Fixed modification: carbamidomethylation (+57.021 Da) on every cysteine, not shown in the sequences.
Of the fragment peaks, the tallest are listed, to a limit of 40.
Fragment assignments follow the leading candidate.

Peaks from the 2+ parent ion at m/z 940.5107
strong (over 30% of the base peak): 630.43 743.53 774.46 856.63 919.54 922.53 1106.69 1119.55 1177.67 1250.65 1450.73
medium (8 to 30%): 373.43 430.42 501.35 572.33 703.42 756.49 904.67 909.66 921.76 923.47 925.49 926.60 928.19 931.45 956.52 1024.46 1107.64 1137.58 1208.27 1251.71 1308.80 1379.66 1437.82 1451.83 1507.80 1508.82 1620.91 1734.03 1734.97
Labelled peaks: 373.43 [y(3)] | 430.42 [y(4)] | 501.35 [y(5)] | 630.43 [y(6)] | 743.53 [y(7)] | 856.63 [y(8)] | 1106.69 [y(10)] | 1177.67 [y(11)] | 1308.80 [y(12)] | 1437.82 [y(13)] | 572.33 [b(5)] | 703.42 [b(6)] | 774.46 [b(7)] | 1024.46 [b(9)] | 1137.58 [b(10)] | 1250.65 [b(11)] | 1379.66 [b(12)] | 1450.73 [b(13)] | 1507.80 [b(14)] | 1620.91 [b(15)] | 1734.03 [b(16)] | 926.60 [y(9)-NH3] | 756.49 [b(7)-H2O] | 919.54 [b(8)-H2O] | 1119.55 [b(10)-H2O] | 931.45 [precursor-H2O²⁺] | 1107.64 [y(10)+i] | 1251.71 [b(11)+i] | 1451.83 [b(13)+i] | 1508.82 [b(14)+i] | 1734.97 [b(16)+i]
Likeliest peptide: DTLIEMAYSLIEAGLIK, probability 99%
Mass error: +3.0 ppm
Matched intensity: 86%
Backbone bonds with an ion: 12 of 16
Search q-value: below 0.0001
Measured neutral mass: 1879.007 Da

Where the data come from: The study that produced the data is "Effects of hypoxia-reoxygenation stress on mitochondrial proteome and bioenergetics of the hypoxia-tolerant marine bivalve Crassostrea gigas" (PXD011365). The sample was prepared from Magallana gigas. Digest: trypsin. Fragment tolerance: 0.5 m/z.